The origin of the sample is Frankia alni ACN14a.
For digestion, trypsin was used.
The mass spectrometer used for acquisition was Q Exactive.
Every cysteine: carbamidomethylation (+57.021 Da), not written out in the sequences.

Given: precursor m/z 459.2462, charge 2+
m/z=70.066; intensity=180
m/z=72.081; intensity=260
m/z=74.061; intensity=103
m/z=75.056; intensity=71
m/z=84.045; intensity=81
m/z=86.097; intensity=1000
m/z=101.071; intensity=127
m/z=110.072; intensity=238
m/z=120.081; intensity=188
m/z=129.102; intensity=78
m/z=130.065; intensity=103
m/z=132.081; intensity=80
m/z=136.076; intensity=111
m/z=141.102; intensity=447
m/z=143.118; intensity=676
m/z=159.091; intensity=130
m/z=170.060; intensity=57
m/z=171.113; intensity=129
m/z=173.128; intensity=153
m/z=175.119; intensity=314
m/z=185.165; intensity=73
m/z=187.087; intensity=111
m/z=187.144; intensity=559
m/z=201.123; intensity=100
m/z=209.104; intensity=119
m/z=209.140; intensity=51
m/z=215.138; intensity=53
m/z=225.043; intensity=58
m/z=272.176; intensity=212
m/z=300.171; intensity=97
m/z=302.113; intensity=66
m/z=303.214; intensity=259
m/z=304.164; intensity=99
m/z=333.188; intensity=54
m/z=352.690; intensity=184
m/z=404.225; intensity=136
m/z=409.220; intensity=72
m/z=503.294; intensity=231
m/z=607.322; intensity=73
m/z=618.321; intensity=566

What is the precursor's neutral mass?
Applying (m/z − 1.00728) × 2 yields 916.478 Da.

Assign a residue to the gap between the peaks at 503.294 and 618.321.
Observed 115.027, residue mass 115.027, matched to aspartate (D).

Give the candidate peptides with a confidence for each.
1) LWDVATGR	very strong

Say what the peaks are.
72.081 [imm(V)] | 74.061 [imm(T)] | 86.097 [imm(L/I)] | 159.091 [imm(W)] | 175.119 [y1] | 272.176 [a2] | 300.171 [b2] | 333.188 [y3] | 404.225 [y4] | 503.294 [y5] | 618.321 [y6]